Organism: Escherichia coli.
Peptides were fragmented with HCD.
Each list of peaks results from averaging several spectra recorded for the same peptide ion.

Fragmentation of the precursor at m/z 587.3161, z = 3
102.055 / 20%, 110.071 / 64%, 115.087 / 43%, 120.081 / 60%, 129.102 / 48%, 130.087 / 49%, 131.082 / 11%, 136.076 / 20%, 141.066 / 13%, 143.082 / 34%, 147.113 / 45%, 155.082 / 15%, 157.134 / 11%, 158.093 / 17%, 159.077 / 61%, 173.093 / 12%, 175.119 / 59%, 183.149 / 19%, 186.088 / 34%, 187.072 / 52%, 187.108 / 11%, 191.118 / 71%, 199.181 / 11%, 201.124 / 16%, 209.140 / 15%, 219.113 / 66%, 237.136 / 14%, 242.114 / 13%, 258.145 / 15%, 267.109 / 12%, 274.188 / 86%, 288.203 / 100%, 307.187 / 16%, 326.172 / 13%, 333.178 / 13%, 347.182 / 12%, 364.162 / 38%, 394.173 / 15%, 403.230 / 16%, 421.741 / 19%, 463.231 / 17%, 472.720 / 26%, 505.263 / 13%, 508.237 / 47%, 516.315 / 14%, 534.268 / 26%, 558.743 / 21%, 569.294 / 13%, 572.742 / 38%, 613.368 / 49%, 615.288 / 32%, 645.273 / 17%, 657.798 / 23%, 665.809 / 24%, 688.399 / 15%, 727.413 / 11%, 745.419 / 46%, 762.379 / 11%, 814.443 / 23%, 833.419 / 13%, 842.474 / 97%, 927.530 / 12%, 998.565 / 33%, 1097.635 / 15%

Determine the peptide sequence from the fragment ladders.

The uncharged mass of the precursor at m/z 587.3161 (3+) is 1758.926 Da.

Stepping through the y ions from the C-terminus, beginning from water plus a proton (19.018):
y1 175.119: +156.101 = R
y2 288.203: +113.084 = L/I
y3 403.230: +115.027 = D
y4 516.315: +113.085 = L/I
y5 613.368: +97.053 = P
y6 727.413: +114.045 = N
y7 814.443: +87.030 = S
y8 927.530: +113.087 = L/I
y9 998.565: +71.035 = A
y10 1097.635: +99.070 = V
Intact peptide (MH+) less the final y ion: 662.30 = unidentified residues

The b ladder begins at 1.007 (a proton) and is read from the N-terminus:
b ion 187.072: +186.065 = a gap, perhaps W, or A + D, or E + G
b ion 762.379: +575.307 = unidentified residues
b ion 833.419: +71.040 = A

Joining the ladders at b 187.072 and y 1097.635: 476.23 = unidentified residues

From these steps alone: <gap 186.065><gap 476.23>VALSNPLDLR. L is written for L/I.

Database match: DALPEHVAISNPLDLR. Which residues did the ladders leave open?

DA weighs 186.064, for the gap of 186.065.
LPEH weighs 476.238, for the gap of 476.23.
Its calculated mass is 1758.926 Da, and the precursor gives 1758.926.

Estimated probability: 0.99
Assignments: 175.119 is y1 +R | 288.203 is y2 +L | 403.230 is y3 +D | 516.315 is y4 +L | 613.368 is y5 +P | 307.187 is y5²⁺ | 727.413 is y6 +N | 814.443 is y7 +S | 927.530 is y8 +I | 998.565 is y9 +A | 1097.635 is y10 +V | 187.072 is b2 +DA | 762.379 is b7 | 833.419 is b8 +A | 158.093 is y1-NH3 | 508.237 is b5-H2O | 159.077 is a2 | 326.172 is int PLD | 364.162 is int PEH | 463.231 is int PEHV | 534.268 is int PEHVA | 102.055 is immonium E | 110.071 is immonium H